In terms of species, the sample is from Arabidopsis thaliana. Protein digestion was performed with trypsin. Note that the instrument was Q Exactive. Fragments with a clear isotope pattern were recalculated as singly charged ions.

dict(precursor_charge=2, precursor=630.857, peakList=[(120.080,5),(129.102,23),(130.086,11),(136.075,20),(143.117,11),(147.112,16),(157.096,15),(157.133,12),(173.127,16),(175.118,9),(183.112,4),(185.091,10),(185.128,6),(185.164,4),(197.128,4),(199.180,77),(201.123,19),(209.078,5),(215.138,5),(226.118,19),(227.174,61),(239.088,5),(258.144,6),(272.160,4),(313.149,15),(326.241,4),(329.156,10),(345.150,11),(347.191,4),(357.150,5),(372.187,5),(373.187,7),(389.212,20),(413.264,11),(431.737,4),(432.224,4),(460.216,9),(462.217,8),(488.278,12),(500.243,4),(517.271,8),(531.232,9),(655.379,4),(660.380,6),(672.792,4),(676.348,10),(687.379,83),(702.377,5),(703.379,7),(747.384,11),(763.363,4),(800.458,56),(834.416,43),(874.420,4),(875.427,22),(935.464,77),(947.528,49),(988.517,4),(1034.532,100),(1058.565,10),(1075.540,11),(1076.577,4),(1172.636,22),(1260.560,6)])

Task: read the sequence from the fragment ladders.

With a charge of 2+, the precursor at m/z 630.857 amounts to 1259.699 Da as a neutral molecule.

y ions read from the C-terminal end; the starting point is water plus a proton (19.018):
y1 147.112: +128.094 = K
y3 347.191: +200.079 = a gap that fits A + E, or C + P (order open)
y4 462.217: +115.026 = D
y6 676.348: +214.131 = a gap that fits L/I + T (order open)
y7 747.384: +71.036 = A
y8 834.416: +87.032 = S
y9 935.464: +101.048 = T
y10 1034.532: +99.068 = V
Going from the last y ion to the whole peptide (MH+): 226.17 = tentatively L/I + L/I

We read the b series from the N-terminus, starting from a proton (1.007):
b2 227.174: +226.167 = tentatively L/I + L/I
b3 326.241: +99.067 = V

So far the sequence reads <226.167>VTSA<214.131>D<200.079>K, with masses in place of the unread parts.

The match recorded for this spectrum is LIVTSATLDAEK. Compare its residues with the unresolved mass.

LI accounts for the 226.167 gap (calc. 226.168).
TL accounts for the 214.131 gap (calc. 214.132).
AE accounts for the 200.079 gap (calc. 200.080).
Total: 1259.697 Da calculated, 1259.699 Da from the precursor.

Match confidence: 99%
Fragment ions: y1-H2O (129.102); y1-NH3 (130.086); y1 (147.112); internal-VT-CO (173.127); internal-VT-H2O (183.112); internal-TL-H2O (197.128); a2 (199.180); internal-VT (201.123); internal-TL (215.138); b2 (227.174); y2-H2O (258.144); b3 (326.241); y3 (347.191); y4 (462.217); y6 (676.348); y7 (747.384); y8 (834.416); y9 (935.464); y10 (1034.532)